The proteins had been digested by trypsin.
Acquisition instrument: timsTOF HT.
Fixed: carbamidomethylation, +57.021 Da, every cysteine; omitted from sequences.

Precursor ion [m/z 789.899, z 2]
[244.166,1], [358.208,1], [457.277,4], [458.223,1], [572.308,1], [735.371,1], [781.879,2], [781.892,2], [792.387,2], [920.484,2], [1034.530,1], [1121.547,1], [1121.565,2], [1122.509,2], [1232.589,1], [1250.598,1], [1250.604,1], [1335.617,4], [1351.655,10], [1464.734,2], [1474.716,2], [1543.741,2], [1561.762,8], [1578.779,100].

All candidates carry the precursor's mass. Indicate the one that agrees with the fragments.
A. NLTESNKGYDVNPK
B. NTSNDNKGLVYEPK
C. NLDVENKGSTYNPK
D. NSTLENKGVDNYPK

Choice A (NLTESNKGYDVNPK). Matches among the b and y ions: 15 for A, 3 for B, 5 for C and 7 for D.

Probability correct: 99%
Matched peaks: y2 = 244.166, y3 = 358.208, y4 = 457.277, b4 = 458.223, y5 = 572.308, y6 = 735.371, y7 = 792.387, y8 = 920.484, y9 = 1034.530, y10 = 1121.565, b10 = 1122.509, y11-H2O = 1232.589, y11 = 1250.604, b12 = 1335.617, y12 = 1351.655, y13 = 1464.734, precursor = 1578.779